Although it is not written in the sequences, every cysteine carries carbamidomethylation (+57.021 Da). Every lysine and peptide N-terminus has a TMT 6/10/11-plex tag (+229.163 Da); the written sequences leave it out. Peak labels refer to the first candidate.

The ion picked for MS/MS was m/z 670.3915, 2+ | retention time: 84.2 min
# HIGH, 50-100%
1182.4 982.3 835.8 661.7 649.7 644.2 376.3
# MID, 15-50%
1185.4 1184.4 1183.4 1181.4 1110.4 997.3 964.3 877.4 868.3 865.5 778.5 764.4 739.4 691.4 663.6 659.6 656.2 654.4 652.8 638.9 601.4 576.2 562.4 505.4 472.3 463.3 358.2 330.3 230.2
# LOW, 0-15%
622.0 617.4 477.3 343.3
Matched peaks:
a1 330.3
b1 358.2
y1 376.3
a2 477.3
b2 505.4
y3 562.4
p-H2O^2 661.7
b3 691.4
b4 778.5
b5 865.5
Proposed sequence: QFWSSVK (99%)
Elemental formula: C58[13C]8H100N12[15N]2O15
Theoretical neutral mass: 1338.7702 Da
Precursor error: -1.3 ppm
Intensity explained: 26%
Protein: PAX3- and PAX7-binding protein 1 (PAXBP1, Q9Y5B6)
Position in protein: 772-778
Protein's organism: Homo sapiens
Observed mass: 1338.768 Da
Residues whose order the peaks leave open: none

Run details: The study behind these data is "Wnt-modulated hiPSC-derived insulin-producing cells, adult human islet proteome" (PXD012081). The sample was obtained from Homo sapiens. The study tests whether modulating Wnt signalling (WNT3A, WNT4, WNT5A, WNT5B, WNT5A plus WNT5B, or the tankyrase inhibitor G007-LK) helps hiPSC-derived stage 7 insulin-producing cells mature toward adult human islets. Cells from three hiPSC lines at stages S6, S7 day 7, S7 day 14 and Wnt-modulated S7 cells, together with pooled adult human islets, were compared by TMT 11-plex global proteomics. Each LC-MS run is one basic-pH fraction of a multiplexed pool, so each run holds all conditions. Sample conditions: run type: fraction series; material: hiPSC-derived pancreatic endocrine cells and adult pancreatic islets (mixed in TMT pool); extract: basic pH reversed-phase peptide fraction. Protease used: trypsin. The measurements used Orbitrap Fusion as the mass spectrometer and CID for fragmentation. Low-resolution MS/MS; allow 0.5 m/z on fragment masses.